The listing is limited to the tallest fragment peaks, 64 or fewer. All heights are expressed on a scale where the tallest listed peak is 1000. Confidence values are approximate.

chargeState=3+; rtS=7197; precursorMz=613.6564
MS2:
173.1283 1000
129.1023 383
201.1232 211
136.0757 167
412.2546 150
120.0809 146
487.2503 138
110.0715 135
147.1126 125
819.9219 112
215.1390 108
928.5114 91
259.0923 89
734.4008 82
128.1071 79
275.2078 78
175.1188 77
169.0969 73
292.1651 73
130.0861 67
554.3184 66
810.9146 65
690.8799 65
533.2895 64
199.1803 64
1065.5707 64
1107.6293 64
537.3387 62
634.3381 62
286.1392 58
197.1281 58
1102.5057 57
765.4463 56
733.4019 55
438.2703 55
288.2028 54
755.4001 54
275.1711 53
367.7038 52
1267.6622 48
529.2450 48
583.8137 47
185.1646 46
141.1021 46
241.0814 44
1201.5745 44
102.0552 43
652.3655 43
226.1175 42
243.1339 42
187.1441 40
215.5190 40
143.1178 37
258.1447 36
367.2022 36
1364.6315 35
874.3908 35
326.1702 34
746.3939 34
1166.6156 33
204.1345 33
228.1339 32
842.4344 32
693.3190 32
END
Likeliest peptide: SLEEITTHYIDVYKK - confident
Elemental formula: C84H131N19O27; Monoisotopic mass: 1837.9462 Da; Mass error: +0.6 ppm; Explained intensity: 66%; Bonds covered: 13 of 14; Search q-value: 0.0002; Neutral mass: 1837.947 Da; Order not shown by the fragments: S1-L2
Annotation: imm(E) (102.0552); imm(H) (110.0715); y1-H2O (129.1023); y1-NH3 (130.0861); imm(Y) (136.0757); y1 (147.1126); a2 (173.1283); int. IT-CO (187.1441); int. IT-H2O (197.1281); b2 (201.1232); int. IT (215.1390); int. EE-H2O (241.0814); int. LE (243.1339); int. EE (259.0923); y2 (275.2078); int. YK (292.1651); y3 (438.2703); y8²⁺ (533.2895); y4 (537.3387); y9²⁺ (583.8137); y10²⁺ (634.3381); y5 (652.3655); y11²⁺ (690.8799); y12-H2O²⁺ (746.3939); y12²⁺ (755.4001); y6 (765.4463); y13-H2O²⁺ (810.9146); y13²⁺ (819.9219); y7 (928.5114); y8 (1065.5707); y9 (1166.6156); y10 (1267.6622)

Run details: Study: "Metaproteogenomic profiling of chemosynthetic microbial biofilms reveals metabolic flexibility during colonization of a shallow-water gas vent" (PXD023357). The protease used was trypsin.